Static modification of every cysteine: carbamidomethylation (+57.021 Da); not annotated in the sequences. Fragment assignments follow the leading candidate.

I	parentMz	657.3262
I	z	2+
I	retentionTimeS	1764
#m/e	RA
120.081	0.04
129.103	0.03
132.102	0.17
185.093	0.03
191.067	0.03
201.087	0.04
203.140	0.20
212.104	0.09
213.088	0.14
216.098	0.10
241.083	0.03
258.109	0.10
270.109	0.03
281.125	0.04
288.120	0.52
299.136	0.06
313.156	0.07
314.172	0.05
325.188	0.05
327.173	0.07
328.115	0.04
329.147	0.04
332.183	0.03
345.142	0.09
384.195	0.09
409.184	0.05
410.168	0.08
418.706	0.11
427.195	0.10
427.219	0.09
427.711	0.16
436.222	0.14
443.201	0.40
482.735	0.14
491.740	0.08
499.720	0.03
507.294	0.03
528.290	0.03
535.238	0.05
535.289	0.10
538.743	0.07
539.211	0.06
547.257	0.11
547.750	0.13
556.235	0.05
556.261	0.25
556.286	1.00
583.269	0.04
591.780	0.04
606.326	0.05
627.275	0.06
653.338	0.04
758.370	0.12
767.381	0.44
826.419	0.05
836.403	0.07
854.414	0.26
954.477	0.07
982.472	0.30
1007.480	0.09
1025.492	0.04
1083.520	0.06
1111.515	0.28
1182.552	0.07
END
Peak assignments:
556.286: b6
767.381: b8
443.201: b5
982.472: b10
1111.515: b11
854.414: b9
556.261: b11++
203.140: y2
132.102: y1
427.711: b9++
482.735: b10-H2O++
547.750: b11-NH3++
758.370: y7
418.706: b9-H2O++
547.257: b11-H2O++
427.195: int PNSQ
216.098: int SQ
258.109: int QE
212.104: int PN
384.195: b8++
345.142: int SQE
491.740: b10++
327.173: b7++
836.403: b9-H2O
954.477: a10
1182.552: b12
299.136: int PNS
627.275: int PNSQEA
1083.520: a11
826.419: a9
556.235: int PNSQE
314.172: y3-H2O
325.188: int LPN
1025.492: y10-H2O
329.147: int QEA
653.338: b7
201.087: int EA
281.125: int PNS-H2O
583.269: b12-NH3++
591.780: b12++
528.290: a6
332.183: y3
Rank 1: RGGGDLPNSQEAL - 0.99
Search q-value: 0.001 | Source protein: Putative hydrolase DDAH2 (DDAH2, O95865) | Residues: 237-249 | Taxon: Homo sapiens

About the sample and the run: Taxon: Homo sapiens. The sample: method: Orbitrap Fusion Lumos, chymotrypsin digest, EThcD. Digested with chymotrypsin. For these spectra the fragmentation method was HCD.